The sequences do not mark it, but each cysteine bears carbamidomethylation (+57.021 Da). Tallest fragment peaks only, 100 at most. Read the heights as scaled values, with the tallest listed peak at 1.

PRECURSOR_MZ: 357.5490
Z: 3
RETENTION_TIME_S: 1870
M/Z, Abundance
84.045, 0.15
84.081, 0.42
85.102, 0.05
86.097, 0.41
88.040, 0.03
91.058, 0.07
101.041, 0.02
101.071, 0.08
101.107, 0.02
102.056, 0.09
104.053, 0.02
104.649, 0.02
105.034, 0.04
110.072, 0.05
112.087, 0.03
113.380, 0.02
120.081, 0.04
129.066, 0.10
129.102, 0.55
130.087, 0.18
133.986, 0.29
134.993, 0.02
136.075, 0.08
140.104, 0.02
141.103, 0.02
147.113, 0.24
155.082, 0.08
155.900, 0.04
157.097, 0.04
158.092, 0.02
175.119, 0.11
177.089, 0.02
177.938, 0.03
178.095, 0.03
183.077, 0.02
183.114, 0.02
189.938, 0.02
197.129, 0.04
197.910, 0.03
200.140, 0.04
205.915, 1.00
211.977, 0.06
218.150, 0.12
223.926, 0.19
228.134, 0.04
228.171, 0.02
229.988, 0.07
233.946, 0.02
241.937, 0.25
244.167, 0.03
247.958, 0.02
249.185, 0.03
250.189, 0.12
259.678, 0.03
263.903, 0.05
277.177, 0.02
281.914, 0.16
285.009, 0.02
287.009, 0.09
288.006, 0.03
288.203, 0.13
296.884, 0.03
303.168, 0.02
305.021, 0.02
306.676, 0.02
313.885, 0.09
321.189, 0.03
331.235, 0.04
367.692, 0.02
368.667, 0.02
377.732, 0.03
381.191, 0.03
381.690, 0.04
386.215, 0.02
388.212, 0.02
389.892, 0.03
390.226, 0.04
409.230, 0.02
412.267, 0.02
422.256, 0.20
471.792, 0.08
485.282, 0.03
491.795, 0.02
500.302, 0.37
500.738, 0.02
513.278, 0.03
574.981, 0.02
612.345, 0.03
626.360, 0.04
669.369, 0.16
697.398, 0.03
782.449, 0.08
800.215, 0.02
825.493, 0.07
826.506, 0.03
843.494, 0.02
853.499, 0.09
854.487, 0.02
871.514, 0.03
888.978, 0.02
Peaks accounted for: y1-H2O 129.102, immonium K-NH3 84.081, immonium L/I 86.097, y9^2 500.302, y1 147.113, y7^2 422.256, y1-NH3 130.087, immonium E-H2O 84.045, y2 218.150, b2 129.066, b8 853.499, immonium E 102.056, y8^2 471.792, a2 101.071, y7-H2O 825.493, a3 200.140, b3 228.134, y3 331.235, internal VRQE 513.278, immonium R-NH3 112.087, immonium K 101.107, internal GVVR 412.267
Best match: AGVVRQELAK (prob. 99%)
PTMs: none; Elemental formula: C46H83N15O14; Error: +0.7 ppm; Share of listed intensity explained: 42%; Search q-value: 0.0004; Precursor neutral mass: 1069.625 Da; Residues the ladder does not order: V4-E7

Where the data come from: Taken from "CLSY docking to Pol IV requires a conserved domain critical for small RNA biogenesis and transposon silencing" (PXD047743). The sample was sourced from Arabidopsis thaliana. Immunoprecipitation and mass spectrometry of Pol IV complexes from Arabidopsis flowers. NRPD1-3xFLAG variants (wild type, CYC to AAA, YPMF to AAAA) were expressed in nrpd1-3 mutants to test association with CLSY proteins. Non-transgenic wild type controls were used for CLSY IPs. Conditions of this sample: material: flowers, immunoprecipitated. The proteins had been digested by trypsin. The experiment used Q Exactive as its mass spectrometer.